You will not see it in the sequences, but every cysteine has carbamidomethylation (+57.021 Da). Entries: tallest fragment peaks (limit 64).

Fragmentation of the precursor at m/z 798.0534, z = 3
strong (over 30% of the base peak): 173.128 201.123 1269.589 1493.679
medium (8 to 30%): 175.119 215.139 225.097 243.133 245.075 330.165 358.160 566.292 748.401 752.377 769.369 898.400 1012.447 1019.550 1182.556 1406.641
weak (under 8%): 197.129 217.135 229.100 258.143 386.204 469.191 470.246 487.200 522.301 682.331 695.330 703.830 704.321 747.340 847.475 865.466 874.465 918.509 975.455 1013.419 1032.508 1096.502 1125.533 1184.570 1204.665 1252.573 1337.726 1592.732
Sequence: SLEIEDLVSHSGLNESCYLAR (99%)
Mods: only the fixed ones; Matched intensity: 80%; Bond coverage: 15 of 20; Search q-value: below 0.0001; Observed mass: 2391.138 Da; Order taken from the database: S1-L2, E5-L7, Y18-A20
What each peak is:
y1 175.119
y4 522.301
y5 682.331
y6 769.369
y7 898.400
y8 1012.447
y9 1125.533
y10 1182.556
y11 1269.589
y12 1406.641
y12 2+ 703.830
y13 1493.679
y13 2+ 747.340
y14 1592.732
y17 2+ 975.455
y19 2+ 1096.502
b2 201.123
b3 330.165
y11-NH3 1252.573
a2 173.128
internal LE-CO 215.139
internal SH 225.097
internal LE 243.133
internal ED 245.075
internal SGL 258.143
internal IED 358.160
internal EIED 487.200

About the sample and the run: Organism(s): Arabidopsis thaliana. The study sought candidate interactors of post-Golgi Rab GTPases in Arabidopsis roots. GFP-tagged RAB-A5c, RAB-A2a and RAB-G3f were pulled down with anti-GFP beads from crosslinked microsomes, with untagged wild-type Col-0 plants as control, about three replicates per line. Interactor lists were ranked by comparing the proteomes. Sample conditions: strain: Col-0; material: roots; treatment: naphthyl acetic acid; dose: 5 µM; time: 3 days after treatment (17 days growth); medium: 0.3x Murashige and Skoog, 1% sucrose, liquid; extract: anti-GFP co-immunoprecipitation of crosslinked microsomes. The digesting enzyme was trypsin. These spectra were measured on Q Exactive.